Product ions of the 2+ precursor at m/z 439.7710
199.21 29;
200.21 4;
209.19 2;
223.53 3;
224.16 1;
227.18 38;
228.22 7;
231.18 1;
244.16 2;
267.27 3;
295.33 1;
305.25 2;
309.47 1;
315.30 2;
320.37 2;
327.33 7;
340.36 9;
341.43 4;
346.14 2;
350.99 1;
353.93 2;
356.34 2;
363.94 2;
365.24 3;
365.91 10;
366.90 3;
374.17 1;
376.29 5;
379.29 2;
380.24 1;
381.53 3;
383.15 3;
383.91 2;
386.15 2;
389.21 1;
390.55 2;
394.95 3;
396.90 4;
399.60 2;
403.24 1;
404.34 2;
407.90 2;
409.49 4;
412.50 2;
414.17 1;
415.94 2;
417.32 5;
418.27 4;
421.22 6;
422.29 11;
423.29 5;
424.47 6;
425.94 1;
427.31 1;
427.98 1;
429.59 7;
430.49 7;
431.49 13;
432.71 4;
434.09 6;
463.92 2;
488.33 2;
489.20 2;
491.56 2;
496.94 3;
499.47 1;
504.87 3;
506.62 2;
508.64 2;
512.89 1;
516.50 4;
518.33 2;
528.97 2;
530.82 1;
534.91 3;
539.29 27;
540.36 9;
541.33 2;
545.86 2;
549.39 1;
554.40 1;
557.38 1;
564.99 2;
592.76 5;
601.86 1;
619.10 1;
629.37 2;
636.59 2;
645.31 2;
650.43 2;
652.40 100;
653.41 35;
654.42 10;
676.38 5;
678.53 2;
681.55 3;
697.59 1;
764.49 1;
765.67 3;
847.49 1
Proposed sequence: LLFEKTK
Certainty: 85%
Molecular formula: C42H71N9O11
Matched intensity: 40%
Source protein: CAP-Gly domain-containing linker protein 1 (CLIP1, P30622)
Species: Homo sapiens
Neutral mass: 877.527 Da
Cleavage: one end was not made by the enzyme
Order taken from the database: F3-E4, K5-K7
Identified fragments: {"652.40": "y5", "227.18": "b2", "653.41": "y5 13C", "199.21": "a2", "376.29": "y3", "356.34": "b3-H2O"}

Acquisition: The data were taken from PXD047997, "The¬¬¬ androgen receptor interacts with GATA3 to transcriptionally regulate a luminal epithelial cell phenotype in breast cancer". The sample was taken from Homo sapiens. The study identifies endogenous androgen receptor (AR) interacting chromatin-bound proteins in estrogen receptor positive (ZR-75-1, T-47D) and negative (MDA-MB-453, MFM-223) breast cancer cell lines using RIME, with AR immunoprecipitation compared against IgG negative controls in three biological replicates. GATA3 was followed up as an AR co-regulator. The sample: material: breast cancer cell line chromatin; extract: chromatin immunoprecipitation (RIME). Digestion was done with trypsin. Instrument = LTQ Orbitrap Velos; fragmentation = CID. Fragment masses are of low resolution, good to about 0.5 m/z.